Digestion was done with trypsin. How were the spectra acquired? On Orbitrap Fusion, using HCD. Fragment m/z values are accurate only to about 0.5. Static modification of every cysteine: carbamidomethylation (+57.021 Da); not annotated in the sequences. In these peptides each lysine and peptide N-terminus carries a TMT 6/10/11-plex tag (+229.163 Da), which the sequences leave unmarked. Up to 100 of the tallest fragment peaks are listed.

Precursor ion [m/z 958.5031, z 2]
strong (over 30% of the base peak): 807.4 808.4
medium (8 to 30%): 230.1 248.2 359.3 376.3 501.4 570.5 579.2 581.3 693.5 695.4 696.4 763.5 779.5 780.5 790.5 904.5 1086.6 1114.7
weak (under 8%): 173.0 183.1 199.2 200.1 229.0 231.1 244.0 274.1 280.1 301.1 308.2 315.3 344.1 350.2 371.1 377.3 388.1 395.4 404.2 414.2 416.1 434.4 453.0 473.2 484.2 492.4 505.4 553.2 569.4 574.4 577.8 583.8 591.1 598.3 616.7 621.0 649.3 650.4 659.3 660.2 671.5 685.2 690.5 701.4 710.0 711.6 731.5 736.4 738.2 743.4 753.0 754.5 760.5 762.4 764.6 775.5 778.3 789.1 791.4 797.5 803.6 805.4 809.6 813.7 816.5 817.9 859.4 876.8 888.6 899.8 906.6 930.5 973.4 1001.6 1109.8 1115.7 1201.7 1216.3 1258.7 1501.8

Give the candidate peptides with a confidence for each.
EGYNNPPISGENLIGL (confidence 99%)

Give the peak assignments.
807.4 = b5, 808.4 = b5 iso1, 693.5 = b4, 779.5 = a5, 1114.7 = b8, 579.2 = b3, 904.5 = b6, 790.5 = b5-NH3, 1086.6 = a8, 359.3 = b1, 1201.7 = b9, 1501.8 = b12, 1109.8 = y11, 1001.6 = b7, 1258.7 = b10, 1115.7 = b8 iso1

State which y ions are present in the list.
y11.

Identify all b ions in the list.
b1, b3, b4, b5, b6, b7, b8, b9, b10 and b12.